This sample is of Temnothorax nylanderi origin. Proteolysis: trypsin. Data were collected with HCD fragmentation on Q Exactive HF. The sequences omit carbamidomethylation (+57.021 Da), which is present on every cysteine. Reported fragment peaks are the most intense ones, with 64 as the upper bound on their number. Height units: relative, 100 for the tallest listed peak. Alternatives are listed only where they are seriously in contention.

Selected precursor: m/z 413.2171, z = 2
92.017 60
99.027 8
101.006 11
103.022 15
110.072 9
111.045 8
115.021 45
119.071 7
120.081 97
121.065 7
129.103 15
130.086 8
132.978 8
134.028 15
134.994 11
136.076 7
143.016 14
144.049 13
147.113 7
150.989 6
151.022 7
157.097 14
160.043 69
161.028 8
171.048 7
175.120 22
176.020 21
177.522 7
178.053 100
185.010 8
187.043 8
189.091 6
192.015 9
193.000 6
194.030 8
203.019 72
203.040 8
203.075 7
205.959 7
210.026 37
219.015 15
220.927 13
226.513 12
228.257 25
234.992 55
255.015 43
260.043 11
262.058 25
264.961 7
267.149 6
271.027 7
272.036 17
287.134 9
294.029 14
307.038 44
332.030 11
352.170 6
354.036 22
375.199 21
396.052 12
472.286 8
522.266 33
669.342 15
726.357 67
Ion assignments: imm F (120.081), a2 (129.103), b2 (157.097), y1 (175.120), y2-17 (287.134), y3 (375.199), b5 (522.266), y5 (669.342), y6 (726.357)
Top hit: VGFFAER
Reliability: 0.98
Elemental formula: C39H56N10O10
Theoretical neutral mass: 824.4181 Da
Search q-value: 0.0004
Measured neutral mass: 824.420 Da
Stretches of unproven order: none